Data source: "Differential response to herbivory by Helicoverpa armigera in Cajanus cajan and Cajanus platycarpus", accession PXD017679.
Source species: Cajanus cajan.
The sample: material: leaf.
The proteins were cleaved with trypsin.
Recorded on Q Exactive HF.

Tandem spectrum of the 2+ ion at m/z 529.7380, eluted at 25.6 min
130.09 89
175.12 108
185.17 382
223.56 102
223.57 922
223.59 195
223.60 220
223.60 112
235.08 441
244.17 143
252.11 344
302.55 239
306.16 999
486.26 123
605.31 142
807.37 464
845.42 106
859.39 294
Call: NHSDAIDMR (very strong, 99%)
Modified residues: none
Monoisotopic mass: 1057.4611 Da
Bond coverage: 4 of 8
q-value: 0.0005
From protein: Protein transport protein SEC23 (KK1_010992, A0A151TXC4)
Position in protein: 638-646
Measured neutral mass: 1057.461 Da
Stretches of unproven order: N1-H2, S3-D4, A5-D7
Fragment annotation: 175.12: y1, 235.08: b2-NH3, 252.11: b2, 306.16: y2, 605.31: y5, 807.37: y7